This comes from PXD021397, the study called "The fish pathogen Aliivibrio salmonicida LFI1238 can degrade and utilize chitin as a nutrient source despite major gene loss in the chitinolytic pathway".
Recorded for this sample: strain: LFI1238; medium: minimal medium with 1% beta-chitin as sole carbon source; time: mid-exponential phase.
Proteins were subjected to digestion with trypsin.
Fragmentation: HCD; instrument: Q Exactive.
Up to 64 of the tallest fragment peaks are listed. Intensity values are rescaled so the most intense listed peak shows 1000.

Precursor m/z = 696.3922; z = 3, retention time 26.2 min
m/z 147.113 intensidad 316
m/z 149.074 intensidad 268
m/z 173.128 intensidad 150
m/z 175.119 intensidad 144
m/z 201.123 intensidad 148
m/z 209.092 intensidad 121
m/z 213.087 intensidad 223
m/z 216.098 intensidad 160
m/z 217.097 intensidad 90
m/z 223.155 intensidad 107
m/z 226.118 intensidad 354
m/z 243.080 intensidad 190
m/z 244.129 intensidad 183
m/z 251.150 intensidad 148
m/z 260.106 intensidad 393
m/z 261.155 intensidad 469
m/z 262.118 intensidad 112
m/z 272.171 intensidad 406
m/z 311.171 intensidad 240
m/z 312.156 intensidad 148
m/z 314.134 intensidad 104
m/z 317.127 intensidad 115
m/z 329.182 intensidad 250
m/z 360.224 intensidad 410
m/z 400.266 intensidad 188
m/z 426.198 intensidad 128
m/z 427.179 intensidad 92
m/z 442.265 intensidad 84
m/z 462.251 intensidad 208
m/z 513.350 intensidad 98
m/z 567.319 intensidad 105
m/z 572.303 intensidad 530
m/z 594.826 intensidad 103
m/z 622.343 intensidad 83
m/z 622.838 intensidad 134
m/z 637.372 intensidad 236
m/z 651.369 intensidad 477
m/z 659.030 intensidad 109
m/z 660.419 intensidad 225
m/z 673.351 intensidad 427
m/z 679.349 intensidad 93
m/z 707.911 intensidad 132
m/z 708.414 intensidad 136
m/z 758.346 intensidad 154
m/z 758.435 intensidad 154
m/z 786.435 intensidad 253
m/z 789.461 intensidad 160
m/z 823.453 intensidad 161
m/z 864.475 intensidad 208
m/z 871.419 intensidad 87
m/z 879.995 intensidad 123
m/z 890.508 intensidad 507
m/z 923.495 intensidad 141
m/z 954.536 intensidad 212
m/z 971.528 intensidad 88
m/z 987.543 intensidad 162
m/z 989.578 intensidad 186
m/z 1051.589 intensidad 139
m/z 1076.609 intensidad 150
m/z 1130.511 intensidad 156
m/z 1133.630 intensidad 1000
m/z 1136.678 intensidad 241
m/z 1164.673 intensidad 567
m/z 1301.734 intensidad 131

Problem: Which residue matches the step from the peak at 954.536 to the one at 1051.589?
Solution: Here the gap is 97.053, a match for proline (P) with its residue mass of 97.053.

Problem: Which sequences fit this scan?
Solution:
1. ISQILNREPLHITPDVNK [0.99]

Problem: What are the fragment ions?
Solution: 147.113 -> y1+; 173.128 -> a2+; 201.123 -> b2+; 213.087 -> internal-PD; 216.098 -> internal-SQ; 223.155 -> internal-LH-CO; 244.129 -> y2-NH3+; 251.150 -> internal-LH; 261.155 -> y2+; 311.171 -> b3-H2O+; 312.156 -> b3-NH3+; 314.134 -> internal-TPD; 329.182 -> b3+; 360.224 -> y3+; 426.198 -> internal-PDVN; 442.265 -> b4+; 462.251 -> y8++; 567.319 -> y10++; 572.303 -> y5+; 622.838 -> y11-H2O++; 651.369 -> b11++; 673.351 -> y6+; 707.911 -> b12++; 708.414 -> b12++ isotope; 758.435 -> b13++; 786.435 -> y7+; 823.453 -> y14++; 864.475 -> b15++; 879.995 -> y15++; 923.495 -> y8+; 954.536 -> b8+; 987.543 -> y17++; 1051.589 -> b9+; 1133.630 -> y10+; 1136.678 -> a10+; 1164.673 -> b10+; 1301.734 -> b11+
Looks chimeric with: MQGSVTEFLKPR/2 at m/z 696.87, with 175.119 -> y1+; 260.106 -> b2+; 272.171 -> y2+; 317.127 -> b3+; 400.266 -> y3+; 513.350 -> y4+; 660.419 -> y5+; 789.461 -> y6+; 890.508 -> y7+; 989.578 -> y8+; 1076.609 -> y9+